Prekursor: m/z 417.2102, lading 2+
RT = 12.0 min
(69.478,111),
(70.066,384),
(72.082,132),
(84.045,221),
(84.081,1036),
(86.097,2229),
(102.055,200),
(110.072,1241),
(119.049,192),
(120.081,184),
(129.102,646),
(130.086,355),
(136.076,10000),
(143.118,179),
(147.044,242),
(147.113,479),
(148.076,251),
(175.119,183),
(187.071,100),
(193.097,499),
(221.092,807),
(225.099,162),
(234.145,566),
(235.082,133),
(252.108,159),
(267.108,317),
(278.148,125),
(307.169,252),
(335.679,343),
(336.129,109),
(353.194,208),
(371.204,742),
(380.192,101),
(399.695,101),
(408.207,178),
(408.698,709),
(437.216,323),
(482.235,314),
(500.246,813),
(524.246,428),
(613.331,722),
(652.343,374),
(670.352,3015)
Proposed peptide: YGIEHSK
Match confidence: very high, 99%
Chemical formula: C37H56N10O12
Calculated mass: 832.4079 Da
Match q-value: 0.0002
Neutral mass: 832.406 Da
Interpreted peaks:
m/z 136.08: imm(Y)
m/z 670.35: y_6
m/z 86.10: imm(L/I)
m/z 110.07: imm(H)
m/z 84.08: imm(K-NH3)
m/z 500.25: y_4
m/z 221.09: b_2
m/z 371.20: y_3
m/z 613.33: y_5
m/z 408.70: precursor-NH3++
m/z 129.10: y_1-H2O
m/z 234.15: y_2
m/z 193.10: a_2
m/z 147.11: y_1
m/z 652.34: y_6-H2O
m/z 130.09: y_1-NH3
m/z 335.68: y_6++
m/z 437.22: internal GIEH
m/z 267.11: internal EH
m/z 482.24: y_4-H2O
m/z 307.17: y_5++
m/z 84.05: imm(E-H2O)
m/z 353.19: y_3-H2O
m/z 102.06: imm(E)
m/z 408.21: precursor-H2O++
m/z 225.10: internal HS
m/z 380.19: internal IEH

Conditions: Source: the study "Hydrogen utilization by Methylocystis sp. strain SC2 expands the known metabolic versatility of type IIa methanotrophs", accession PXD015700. Biological source: Methylocystis hydrogenophila. Sample conditions: strain: SC2; material: cells. For digestion, trypsin was used. The instrument used was Q Exactive.